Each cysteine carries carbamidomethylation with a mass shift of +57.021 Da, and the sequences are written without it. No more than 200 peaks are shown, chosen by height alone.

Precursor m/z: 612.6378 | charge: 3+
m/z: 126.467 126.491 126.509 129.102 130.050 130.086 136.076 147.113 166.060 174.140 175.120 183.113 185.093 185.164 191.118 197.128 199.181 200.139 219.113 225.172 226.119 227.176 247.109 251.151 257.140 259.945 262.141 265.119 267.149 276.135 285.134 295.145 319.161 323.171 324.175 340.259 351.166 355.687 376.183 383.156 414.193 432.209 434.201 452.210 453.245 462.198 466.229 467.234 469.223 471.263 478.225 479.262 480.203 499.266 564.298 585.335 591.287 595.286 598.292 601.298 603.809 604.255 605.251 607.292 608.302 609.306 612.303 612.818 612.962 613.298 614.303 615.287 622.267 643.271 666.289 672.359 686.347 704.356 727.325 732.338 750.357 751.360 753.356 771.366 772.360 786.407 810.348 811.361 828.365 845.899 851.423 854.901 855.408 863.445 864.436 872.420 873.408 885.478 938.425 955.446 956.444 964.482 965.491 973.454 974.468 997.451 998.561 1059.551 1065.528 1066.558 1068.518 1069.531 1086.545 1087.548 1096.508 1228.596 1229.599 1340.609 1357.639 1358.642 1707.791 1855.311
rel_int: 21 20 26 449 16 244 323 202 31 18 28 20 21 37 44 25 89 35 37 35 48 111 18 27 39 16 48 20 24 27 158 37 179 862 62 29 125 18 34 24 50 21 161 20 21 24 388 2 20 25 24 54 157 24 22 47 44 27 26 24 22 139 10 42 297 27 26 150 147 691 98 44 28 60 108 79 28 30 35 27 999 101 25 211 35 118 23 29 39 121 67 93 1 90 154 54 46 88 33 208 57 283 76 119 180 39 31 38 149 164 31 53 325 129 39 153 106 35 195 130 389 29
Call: KPN[-17.0265]GVEYTTIHFFGDK (likely)
Neutral mass: 1834.892 Da
Fragment matches: 129.102: y1-H2O | 130.086: y1-NH3 | 136.076: Imm-Y | 147.113: y1 | 247.109: int YT-H2O | 251.151: int IH | 257.140: int HF-CO | 262.141: y2 | 265.119: int YT | 267.149: int FF-CO | 285.134: int HF | 295.145: int FF | 319.161: y3 | 323.171: b3 | 324.175: b3 M+1 | 351.166: int PN[-17.0265]GV | 383.156: int N[-17.0265]GVE | 453.245: int TTIH | 466.229: y4 | 467.234: y4 M+1 | 478.225: b9-H2O++ | 479.262: b5 | 499.266: int TIHF | 595.286: y5-H2O | 608.302: b6 | 609.306: b6 M+1 | 643.271: int PN[-17.0265]GVEY | 732.338: y6-H2O | 750.357: y6 | 751.360: y6 M+1 | 753.356: b7-H2O | 771.366: b7 | 845.899: y15-NH3++ | 863.445: y7 | 872.420: b8 | 955.446: b9-H2O | 956.444: b9-H2O M+1 | 964.482: y8 | 965.491: y8 M+1 | 973.454: b9 | 1065.528: y9 | 1069.531: b10-NH3 | 1086.545: b10 | 1087.548: b10 M+1 | 1228.596: y10 | 1229.599: y10 M+1 | 1340.609: y11-NH3 | 1357.639: y11 | 1358.642: y11 M+1 | 1707.791: y15

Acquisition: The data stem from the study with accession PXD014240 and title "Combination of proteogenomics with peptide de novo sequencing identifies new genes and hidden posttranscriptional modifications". Sampled organism(s): Sordaria macrospora. Sample details: strain: R19027 (wild type); genotype: wild type; genome: PRJNA391581; material: mycelium; time: 7 days; medium: BMM liquid medium; method: trypsin digestion, pH 8. The protease here was trypsin.